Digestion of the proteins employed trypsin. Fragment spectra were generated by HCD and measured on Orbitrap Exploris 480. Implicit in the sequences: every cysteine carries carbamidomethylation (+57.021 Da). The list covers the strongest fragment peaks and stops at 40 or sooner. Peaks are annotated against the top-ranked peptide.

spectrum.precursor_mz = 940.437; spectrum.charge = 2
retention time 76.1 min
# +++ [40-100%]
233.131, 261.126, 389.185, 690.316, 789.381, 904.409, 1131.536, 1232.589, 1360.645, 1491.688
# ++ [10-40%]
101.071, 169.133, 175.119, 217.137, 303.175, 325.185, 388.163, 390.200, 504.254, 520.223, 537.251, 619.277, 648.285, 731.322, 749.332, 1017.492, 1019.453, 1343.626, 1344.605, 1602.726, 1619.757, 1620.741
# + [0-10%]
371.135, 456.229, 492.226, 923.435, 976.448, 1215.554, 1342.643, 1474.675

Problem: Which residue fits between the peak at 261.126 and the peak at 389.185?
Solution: The residue mass of glutamine (Q) is 128.059, which matches the gap of 128.059.

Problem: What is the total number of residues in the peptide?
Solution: The peptide has 17 residues.

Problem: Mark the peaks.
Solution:
  101.071 imm(Q)
  175.119 y1
  233.131 a2
  261.126 b2
  303.175 y3
  325.185 b3-CH4SO
  388.163 QMQ internal
  389.185 b3
  456.229 b4-CH4SO
  504.254 y5
  520.223 b4
  619.277 y6
  648.285 b5
  690.316 y7
  731.322 b6-H2O
  749.332 b6
  789.381 y8
  904.409 y9
  976.448 b8
  1017.492 y10
  1131.536 y11
  1215.554 y12-NH3
  1232.589 y12
  1342.643 y13-H2O
  1343.626 y13-NH3
  1360.645 y13
  1474.675 y14-NH3
  1491.688 y14
  1602.726 y15-NH3
  1619.757 y15

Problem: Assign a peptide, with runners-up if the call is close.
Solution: M(ox)IQMQTNLDVADNSGAR
Estimated confidence: very strong
Other contenders: none found

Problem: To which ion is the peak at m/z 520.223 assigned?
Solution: m/z: 520.223 | Ion: b4 | Description: the first 4 residues (MIQM), charge 1+

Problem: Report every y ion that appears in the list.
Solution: y1, y3, y5, y6, y7, y8, y9, y10, y11, y12, y13, y14 and y15.

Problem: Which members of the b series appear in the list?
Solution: b2, b3, b4, b5, b6 and b8.

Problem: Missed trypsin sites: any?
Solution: There are none.